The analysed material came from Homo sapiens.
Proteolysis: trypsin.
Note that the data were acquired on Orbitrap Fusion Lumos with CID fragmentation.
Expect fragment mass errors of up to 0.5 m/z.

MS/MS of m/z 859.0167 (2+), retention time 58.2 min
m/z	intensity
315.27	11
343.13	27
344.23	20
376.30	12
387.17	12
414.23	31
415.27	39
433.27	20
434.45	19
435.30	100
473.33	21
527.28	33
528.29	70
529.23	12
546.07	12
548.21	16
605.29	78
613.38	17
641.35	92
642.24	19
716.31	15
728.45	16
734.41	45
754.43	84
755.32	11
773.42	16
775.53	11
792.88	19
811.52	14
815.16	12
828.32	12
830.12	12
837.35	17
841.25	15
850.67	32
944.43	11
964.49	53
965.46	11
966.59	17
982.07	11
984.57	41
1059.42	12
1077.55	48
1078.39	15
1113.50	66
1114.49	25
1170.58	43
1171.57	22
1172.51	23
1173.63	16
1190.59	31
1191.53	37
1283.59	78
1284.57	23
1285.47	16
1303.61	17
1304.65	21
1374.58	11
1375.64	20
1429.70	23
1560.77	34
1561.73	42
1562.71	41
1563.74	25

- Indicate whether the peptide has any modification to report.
  Yes, the peptide is modified: a TMT 6/10/11-plex tag on the N-terminus and a TMT 6/10/11-plex tag on K12.

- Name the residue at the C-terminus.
  K = lysine.

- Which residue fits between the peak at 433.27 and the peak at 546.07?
  The separation is 112.80, consistent with leucine or isoleucine (L/I) at residue mass 113.08.

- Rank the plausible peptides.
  {"(+229.16)-IAISNSENLLGK(+229.16)": 0.99}

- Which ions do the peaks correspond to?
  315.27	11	a1
343.13	27	b1
344.23	20	?
376.30	12	y1
387.17	12	?
414.23	31	b2
415.27	39	y2-H2O
433.27	20	y2
434.45	19	?
435.30	100	?
473.33	21	?
527.28	33	b3
528.29	70	y3-H2O
529.23	12	y3-H2O isotope
546.07	12	y3
548.21	16	?
605.29	78	?
613.38	17	?
641.35	92	y4-H2O
642.24	19	y4-H2O isotope
716.31	15	?
728.45	16	b5
734.41	45	?
754.43	84	?
755.32	11	?
773.42	16	y5
775.53	11	?
792.88	19	?
811.52	14	?
815.16	12	?
828.32	12	?
830.12	12	?
837.35	17	?
841.25	15	?
850.67	32	?
944.43	11	b7
964.49	53	?
965.46	11	?
966.59	17	?
982.07	11	?
984.57	41	?
1059.42	12	?
1077.55	48	?
1078.39	15	?
1113.50	66	?
1114.49	25	?
1170.58	43	?
1171.57	22	?
1172.51	23	y9-H2O
1173.63	16	y9-H2O isotope
1190.59	31	y9
1191.53	37	?
1283.59	78	?
1284.57	23	?
1285.47	16	?
1303.61	17	y10
1304.65	21	?
1374.58	11	y11
1375.64	20	?
1429.70	23	?
1560.77	34	?
1561.73	42	?
1562.71	41	?
1563.74	25	?